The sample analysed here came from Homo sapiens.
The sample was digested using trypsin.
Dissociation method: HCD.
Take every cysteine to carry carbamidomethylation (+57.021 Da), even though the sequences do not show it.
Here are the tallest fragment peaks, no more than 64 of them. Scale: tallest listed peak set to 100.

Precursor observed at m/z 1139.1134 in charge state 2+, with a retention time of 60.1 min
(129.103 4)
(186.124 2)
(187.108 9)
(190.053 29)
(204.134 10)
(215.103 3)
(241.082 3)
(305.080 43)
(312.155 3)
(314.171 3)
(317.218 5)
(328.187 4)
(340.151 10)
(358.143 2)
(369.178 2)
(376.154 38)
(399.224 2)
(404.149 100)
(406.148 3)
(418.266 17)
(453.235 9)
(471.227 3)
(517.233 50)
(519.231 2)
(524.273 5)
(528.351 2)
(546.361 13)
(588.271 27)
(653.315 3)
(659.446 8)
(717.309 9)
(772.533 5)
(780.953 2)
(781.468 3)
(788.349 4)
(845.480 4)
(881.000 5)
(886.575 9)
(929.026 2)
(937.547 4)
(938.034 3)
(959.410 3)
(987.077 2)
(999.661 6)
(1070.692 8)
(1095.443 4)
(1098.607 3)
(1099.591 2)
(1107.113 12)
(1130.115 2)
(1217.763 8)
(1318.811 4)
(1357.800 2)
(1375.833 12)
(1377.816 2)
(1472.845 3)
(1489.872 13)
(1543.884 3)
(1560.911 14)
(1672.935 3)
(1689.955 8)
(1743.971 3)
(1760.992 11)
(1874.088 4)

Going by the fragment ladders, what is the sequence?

The 2+ precursor ion, m/z 1139.1134, has neutral mass 2276.212 Da.

y series (read from the C-terminus; start 19.018, water plus a proton):
y2 204.134: +185.116 = maybe G + K; order not shown
y3 317.218: +113.084 = L/I
y4 418.266: +101.048 = T
y5 546.361: +128.095 = K
y6 659.446: +113.085 = L/I
y7 772.533: +113.087 = L/I
y8 886.575: +114.042 = N
y9 999.661: +113.086 = L/I
y10 1070.692: +71.031 = A
y11 1217.763: +147.071 = F
y12 1318.811: +101.048 = T
y13 1375.833: +57.022 = G
y14 1489.872: +114.039 = N
y15 1560.911: +71.039 = A
y16 1689.955: +129.044 = E
y17 1760.992: +71.037 = A
y18 1874.088: +113.096 = L/I
MH+ exceeds the last y ion by 403.13, corresponding to an unassigned stretch

b ions, from the N-terminus, starting at a proton (1.007):
b1 190.053: +189.046 = M(+15.99) with the terminal +42.01
b2 305.080: +115.027 = D
b3 404.149: +99.069 = V
b4 517.233: +113.084 = L/I
b5 588.271: +71.038 = A
b6 717.309: +129.038 = E
b7 788.349: +71.040 = A
b9 959.410: +171.061 = maybe G + N; order not shown

So far the sequence reads (ac)-M(ox)DVLAEANGTFALNLLKTL{185.116}, with masses in place of the unread parts. Any L could be I.

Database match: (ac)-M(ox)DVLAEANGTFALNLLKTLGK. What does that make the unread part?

GK weighs 185.116, for the gap of 185.116.
The peptide's calculated mass is 2276.209 Da.

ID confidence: high, 99%
Marked peaks: 129.103 y1-H2O, 186.124 y2-H2O, 187.108 y2-NH3, 190.053 b1, 204.134 y2, 215.103 int. DV, 241.082 b2-CH4SO, 305.080 b2, 314.171 int. LAE, 317.218 y3, 328.187 int. DVL, 340.151 b3-CH4SO, 376.154 a3, 399.224 int. DVLA, 404.149 b3, 418.266 y4, 453.235 b4-CH4SO, 517.233 b4, 524.273 b5-CH4SO, 528.351 y5-H2O, 546.361 y5, 588.271 b5, 653.315 b6-CH4SO, 659.446 y6, 717.309 b6, 772.533 y7, 780.953 y15 2+, 788.349 b7, 845.480 y16 2+, 881.000 y17 2+, 886.575 y8, 929.026 y18-NH3 2+, 937.547 y18 2+, 959.410 b9, 987.077 y19 2+, 999.661 y9, 1070.692 y10, 1107.113 parent-CH4SO 2+, 1130.115 parent-H2O 2+, 1217.763 y11, 1318.811 y12, 1375.833 y13, 1472.845 y14-NH3, 1489.872 y14, 1543.884 y15-NH3, 1560.911 y15, 1672.935 y16-NH3, 1689.955 y16, 1743.971 y17-NH3, 1760.992 y17, 1874.088 y18